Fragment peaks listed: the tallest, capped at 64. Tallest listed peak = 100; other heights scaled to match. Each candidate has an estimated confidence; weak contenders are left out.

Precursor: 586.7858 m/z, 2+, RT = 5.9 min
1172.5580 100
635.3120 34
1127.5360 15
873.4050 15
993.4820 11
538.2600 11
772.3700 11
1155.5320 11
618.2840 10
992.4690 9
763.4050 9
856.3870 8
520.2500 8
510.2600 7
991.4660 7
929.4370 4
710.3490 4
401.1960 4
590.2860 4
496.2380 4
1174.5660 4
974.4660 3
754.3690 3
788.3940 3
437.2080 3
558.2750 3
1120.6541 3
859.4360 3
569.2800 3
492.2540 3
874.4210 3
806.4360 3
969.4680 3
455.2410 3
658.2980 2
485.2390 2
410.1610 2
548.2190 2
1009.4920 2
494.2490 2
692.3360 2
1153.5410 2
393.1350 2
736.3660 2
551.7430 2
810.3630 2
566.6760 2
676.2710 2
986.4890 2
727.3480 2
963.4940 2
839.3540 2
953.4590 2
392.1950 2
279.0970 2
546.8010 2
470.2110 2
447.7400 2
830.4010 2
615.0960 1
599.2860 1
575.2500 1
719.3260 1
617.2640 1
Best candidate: GEITHPKNNY [99%]
PTMs: none; Chemical formula: C51H77N15O17; Calculated monoisotopic mass: 1171.5622 Da; Error: -4.4 ppm; Matched intensity: 67%; Cleavages seen: 8 of 9; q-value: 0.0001; Measured neutral mass: 1171.557 Da
Peak labels:
* 279.10 = y2-NH3
* 393.14 = y3-NH3
* 401.20 = b4
* 410.16 = y3
* 437.21 = y7++
* 485.24 = y8-NH3++
* 496.24 = b9++
* 510.26 = a5
* 520.25 = b5-H2O
* 538.26 = b5
* 558.28 = y9++
* 618.28 = y5-NH3
* 635.31 = b6
* 763.41 = b7
* 772.37 = y6
* 856.39 = y7-NH3
* 859.44 = b8-H2O
* 873.41 = y7
* 874.42 = y7 isotope
* 963.49 = a9
* 969.47 = y8-NH3
* 974.47 = b9-NH3
* 986.49 = y8
* 991.47 = b9
* 1172.56 = p

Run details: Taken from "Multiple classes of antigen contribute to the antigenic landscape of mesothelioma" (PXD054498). The material is from Homo sapiens. The sample: material: pleural effusion cells; clinical group: epithelioid malignant pleural mesothelioma; extract: HLA class I peptides (W6/32 immunoprecipitation). These peptides were analyzed without prior protease digestion. Instrument = Bruker Daltonics timsTOF series.